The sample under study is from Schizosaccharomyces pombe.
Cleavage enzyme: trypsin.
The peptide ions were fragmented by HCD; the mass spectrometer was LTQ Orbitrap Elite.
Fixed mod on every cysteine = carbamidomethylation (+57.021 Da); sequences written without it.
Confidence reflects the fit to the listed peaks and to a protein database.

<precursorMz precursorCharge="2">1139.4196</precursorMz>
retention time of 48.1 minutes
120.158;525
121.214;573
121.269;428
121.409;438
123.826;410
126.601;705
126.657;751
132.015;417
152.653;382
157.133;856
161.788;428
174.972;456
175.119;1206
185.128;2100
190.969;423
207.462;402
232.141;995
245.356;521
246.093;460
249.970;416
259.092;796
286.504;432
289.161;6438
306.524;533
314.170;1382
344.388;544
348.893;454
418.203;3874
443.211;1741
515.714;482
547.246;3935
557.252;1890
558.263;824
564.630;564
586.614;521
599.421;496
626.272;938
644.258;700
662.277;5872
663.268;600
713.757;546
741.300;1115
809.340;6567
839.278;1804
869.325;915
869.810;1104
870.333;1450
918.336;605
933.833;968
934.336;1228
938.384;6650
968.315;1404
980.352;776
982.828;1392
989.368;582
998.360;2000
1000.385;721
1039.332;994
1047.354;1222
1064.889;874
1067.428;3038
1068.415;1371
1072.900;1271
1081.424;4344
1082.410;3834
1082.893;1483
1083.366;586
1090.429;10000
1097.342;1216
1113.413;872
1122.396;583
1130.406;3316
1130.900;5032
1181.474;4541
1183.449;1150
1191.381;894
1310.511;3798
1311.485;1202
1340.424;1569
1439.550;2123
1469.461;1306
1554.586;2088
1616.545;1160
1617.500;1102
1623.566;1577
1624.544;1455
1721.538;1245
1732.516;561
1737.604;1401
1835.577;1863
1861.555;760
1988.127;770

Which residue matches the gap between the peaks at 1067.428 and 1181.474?
Gap 114.046: asparagine (N), residue mass 114.043.

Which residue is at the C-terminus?
R, that is, arginine.

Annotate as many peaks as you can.
  157.133 a(2)
  175.119 y(1)
  185.128 b(2)
  232.141 y(2)
  259.092 internal EE
  289.161 y(3)
  314.170 b(3)
  418.203 y(4)
  443.211 b(4)
  547.246 y(5)
  557.252 b(5)
  626.272 b(6)-H3PO4
  644.258 y(6)-H2O
  662.277 y(6)
  741.300 b(7)-H3PO4
  809.340 y(7)
  839.278 b(7)
  869.325 y(15)-H3PO4 2+
  938.384 y(8)
  968.315 b(8)
  982.828 y(16) 2+
  998.360 y(17)-H3PO4 2+
  1047.354 y(17) 2+
  1067.428 y(9)
  1090.429 prec-H3PO4 2+
  1130.406 prec-H2O 2+
  1130.900 prec-NH3 2+
  1181.474 y(10)
  1310.511 y(11)
  1439.550 y(12)
  1554.586 y(13)
  1616.545 b(13)

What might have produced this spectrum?
1. LAEENS(+79.97)DEENEEFDEEGGR, high